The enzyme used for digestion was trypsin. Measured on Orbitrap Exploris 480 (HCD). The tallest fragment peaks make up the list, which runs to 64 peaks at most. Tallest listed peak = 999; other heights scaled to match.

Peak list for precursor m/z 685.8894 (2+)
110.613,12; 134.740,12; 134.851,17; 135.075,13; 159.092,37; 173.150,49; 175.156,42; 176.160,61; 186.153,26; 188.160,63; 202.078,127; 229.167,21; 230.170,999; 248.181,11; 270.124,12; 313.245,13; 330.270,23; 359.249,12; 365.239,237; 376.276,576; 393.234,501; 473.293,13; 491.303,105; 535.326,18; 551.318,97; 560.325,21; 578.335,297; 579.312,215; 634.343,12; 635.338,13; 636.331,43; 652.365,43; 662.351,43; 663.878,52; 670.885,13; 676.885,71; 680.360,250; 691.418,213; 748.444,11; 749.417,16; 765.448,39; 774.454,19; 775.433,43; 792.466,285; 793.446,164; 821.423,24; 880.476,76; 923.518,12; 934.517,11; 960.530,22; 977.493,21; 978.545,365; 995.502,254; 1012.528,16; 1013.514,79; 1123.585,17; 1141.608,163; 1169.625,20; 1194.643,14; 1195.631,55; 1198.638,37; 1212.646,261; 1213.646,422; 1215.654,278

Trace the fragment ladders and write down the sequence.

For the precursor at m/z 685.8894 in charge state 2+, the neutral mass is 1369.764 Da.

y ladder from the C-terminus, baseline water + proton = 19.018:
y1 376.276: +357.258 = K(+229.16)
y2 491.303: +115.027 = D
y3 578.335: +87.032 = S
y4 691.418: +113.083 = L/I
y5 792.466: +101.048 = T
y6 978.545: +186.079 = W
Beyond the last y ion, up to the whole peptide (MH+): 392.23 = Y with the terminal +229.16

Reading the b ions from the N-terminus, with a proton (1.007) as the start:
b1 393.234: +392.227 = Y with the terminal +229.16
b2 579.312: +186.078 = W
b3 680.360: +101.048 = T
b4 793.446: +113.086 = L/I
b5 880.476: +87.030 = S
b6 995.502: +115.026 = D
From the last b ion to the whole peptide (MH+ - H2O): 357.26 = K(+229.16)

We match the spectrum to (tmt)-YWTLSDK(tmt), calculated mass 1369.765 Da. Telling L from I takes more than these masses.

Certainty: 99%
Ions assigned:
- 376.276: y1
- 491.303: y2
- 578.335: y3
- 691.418: y4
- 792.466: y5
- 978.545: y6
- 393.234: b1
- 579.312: b2
- 680.360: b3
- 793.446: b4
- 880.476: b5
- 995.502: b6
- 359.249: y1-NH3
- 473.293: y2-H2O
- 560.325: y3-H2O
- 774.454: y5-H2O
- 960.530: y6-H2O
- 662.351: b3-H2O
- 775.433: b4-H2O
- 977.493: b6-H2O
- 365.239: a1
- 551.318: a2
- 652.365: a3
- 765.448: a4
- 676.885: precursor-H2O++
- 159.092: immonium W
- 230.170: tag ion